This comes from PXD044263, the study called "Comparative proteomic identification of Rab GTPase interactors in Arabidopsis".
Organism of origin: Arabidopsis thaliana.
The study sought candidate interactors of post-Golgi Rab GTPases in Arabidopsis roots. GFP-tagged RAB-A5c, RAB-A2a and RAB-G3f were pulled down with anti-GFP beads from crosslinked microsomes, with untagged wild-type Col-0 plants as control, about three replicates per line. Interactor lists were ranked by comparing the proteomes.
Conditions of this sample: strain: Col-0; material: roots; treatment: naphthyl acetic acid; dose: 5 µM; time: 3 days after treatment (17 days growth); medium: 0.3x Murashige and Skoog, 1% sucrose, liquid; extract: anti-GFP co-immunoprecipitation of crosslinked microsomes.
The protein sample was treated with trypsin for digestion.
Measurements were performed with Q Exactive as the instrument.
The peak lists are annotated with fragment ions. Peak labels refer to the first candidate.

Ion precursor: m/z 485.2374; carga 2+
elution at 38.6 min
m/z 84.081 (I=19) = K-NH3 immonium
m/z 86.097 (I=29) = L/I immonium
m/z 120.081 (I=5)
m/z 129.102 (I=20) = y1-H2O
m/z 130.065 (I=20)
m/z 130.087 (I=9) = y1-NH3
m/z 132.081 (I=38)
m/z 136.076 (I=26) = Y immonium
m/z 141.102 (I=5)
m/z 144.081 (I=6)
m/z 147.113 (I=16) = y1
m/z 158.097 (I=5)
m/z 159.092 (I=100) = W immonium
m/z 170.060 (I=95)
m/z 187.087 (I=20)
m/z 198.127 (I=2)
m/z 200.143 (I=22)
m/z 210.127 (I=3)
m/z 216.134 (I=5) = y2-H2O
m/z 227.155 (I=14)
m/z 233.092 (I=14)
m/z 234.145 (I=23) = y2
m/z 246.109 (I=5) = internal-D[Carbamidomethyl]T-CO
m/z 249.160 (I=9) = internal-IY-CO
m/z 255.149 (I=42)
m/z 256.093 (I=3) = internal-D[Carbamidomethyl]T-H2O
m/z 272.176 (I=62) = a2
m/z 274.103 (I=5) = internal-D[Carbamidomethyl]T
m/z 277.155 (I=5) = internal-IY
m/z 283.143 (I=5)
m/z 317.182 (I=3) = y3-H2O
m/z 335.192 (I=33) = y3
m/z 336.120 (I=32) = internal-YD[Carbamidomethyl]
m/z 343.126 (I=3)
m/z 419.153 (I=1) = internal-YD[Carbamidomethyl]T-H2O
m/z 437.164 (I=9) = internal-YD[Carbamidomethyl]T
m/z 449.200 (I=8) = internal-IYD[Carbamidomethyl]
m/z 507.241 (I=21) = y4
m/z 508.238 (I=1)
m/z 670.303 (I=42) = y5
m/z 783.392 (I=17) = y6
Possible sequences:
- WIYD[Carbamidomethyl]TSK	0.90
Modified residues: carbamidomethylation on D4
Intensity explained: 62%
Bond coverage: 6 of 6
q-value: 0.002
Stretches of unproven order: none